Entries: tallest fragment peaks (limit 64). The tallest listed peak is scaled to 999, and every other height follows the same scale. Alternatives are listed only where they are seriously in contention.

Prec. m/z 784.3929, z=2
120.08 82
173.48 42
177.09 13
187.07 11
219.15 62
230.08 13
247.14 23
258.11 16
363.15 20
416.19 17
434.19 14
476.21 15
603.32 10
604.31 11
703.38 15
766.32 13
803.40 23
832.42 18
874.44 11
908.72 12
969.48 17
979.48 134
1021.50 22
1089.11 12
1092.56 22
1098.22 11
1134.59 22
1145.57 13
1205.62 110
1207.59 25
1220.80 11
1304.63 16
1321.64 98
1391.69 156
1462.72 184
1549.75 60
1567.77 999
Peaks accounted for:
- immonium F, 120.08
- y2, 177.09
- int. GE, 187.07
- a2, 219.15
- int. ND, 230.08
- b2, 247.14
- int. AGE, 258.11
- y4, 363.15
- y5, 434.19
- b4, 476.21
- b10++, 603.32
- y7, 703.38
- y8, 832.42
- y9, 979.48
- b8, 1021.50
- y10, 1092.56
- b9, 1134.59
- b10, 1205.62
- y11, 1207.59
- y12, 1321.64
- b12, 1391.69
- b13, 1462.72
- prec, 1567.77
Candidates, best first: {"FVNDIFERIAGEAS": "99%"}
PTMs: none
Molecular formula: C70H106N18O23
Mass error: +2.2 ppm
Explained intensity: 89%
Bonds covered: 11 of 13
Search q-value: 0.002
Order taken from the database: F1-V2, G11-E12

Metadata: organism=Homo sapiens. Protease: none. Recorded on Orbitrap Fusion.